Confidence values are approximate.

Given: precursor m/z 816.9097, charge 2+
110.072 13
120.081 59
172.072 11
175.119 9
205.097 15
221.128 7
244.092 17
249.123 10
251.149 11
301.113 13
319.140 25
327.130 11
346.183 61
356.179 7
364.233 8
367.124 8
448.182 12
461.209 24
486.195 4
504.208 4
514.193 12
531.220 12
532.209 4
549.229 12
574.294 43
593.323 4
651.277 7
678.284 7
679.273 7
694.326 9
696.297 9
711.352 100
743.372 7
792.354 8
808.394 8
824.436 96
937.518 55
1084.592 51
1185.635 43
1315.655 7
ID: FGNETFIIHLDNGR, probability 99%
Chemical formula: C73H109N21O22
Monoisotopic mass: 1631.8056 Da
Cleavages seen: 12 of 13
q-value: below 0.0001
Organism: Homo sapiens
Order not fixed by the main ion series: N12-G13
Matched peaks: 110.072 Imm-H | 120.081 Imm-F | 172.072 GN internal | 175.119 y1 | 205.097 b2 | 221.128 TF-28 internal | 244.092 NE internal | 249.123 TF internal | 251.149 IH internal | 301.113 GNE internal | 319.140 b3 | 346.183 y3 | 364.233 IIH internal | 448.182 b4 | 461.209 y4 | 531.220 b5-18 | 549.229 b5 | 574.294 y5 | 593.323 y10^2+ | 678.284 b6-18 | 679.273 b6-17 | 694.326 y6-17 | 696.297 b6 | 711.352 y6 | 743.372 y13^2+ | 792.354 b7-17 | 808.394 p-17^2+ | 824.436 y7 | 937.518 y8 | 1084.592 y9 | 1185.635 y10

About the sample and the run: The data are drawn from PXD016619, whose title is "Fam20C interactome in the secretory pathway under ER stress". The origin of the sample is Homo sapiens. Sample details: strain: HepG2; material: cells; genotype: FLAG-tagged Fam20C overexpression; extract: anti-FLAG immunoprecipitation, in-gel digest. Cleavage enzyme: trypsin. Tandem mass spectra were obtained on Q Exactive by means of HCD fragmentation.